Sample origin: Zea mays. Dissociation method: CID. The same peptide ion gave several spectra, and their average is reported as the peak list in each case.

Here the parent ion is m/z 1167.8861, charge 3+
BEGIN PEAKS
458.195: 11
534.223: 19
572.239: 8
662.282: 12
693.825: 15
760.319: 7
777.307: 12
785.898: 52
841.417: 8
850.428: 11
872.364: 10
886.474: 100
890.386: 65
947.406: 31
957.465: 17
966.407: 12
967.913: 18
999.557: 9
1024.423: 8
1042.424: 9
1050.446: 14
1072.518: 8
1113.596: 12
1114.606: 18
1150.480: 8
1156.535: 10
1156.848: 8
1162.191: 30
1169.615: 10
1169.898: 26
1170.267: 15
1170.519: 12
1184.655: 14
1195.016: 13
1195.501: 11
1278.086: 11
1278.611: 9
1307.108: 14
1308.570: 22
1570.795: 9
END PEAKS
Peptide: GGQQYQDLGPENATENTQPASMANIPDVDVITK
Assignment confidence: probable
Mods: none | Bond coverage: 11 of 32
Peak identities:
886.47 → y8
999.56 → y9
1113.60 → y10
1570.80 → y15
785.90 → y15(2+)
957.47 → y18(2+)
1072.52 → y20(2+)
1278.09 → y24(2+)
534.22 → b5
662.28 → b6
777.31 → b7
890.39 → b8
947.41 → b9
841.42 → y16-17(2+)
1156.54 → y22-17(2+)
872.36 → b8-18
1162.19 → p-17(3+)
458.20 → int. PASMA
572.24 → int. PASMAN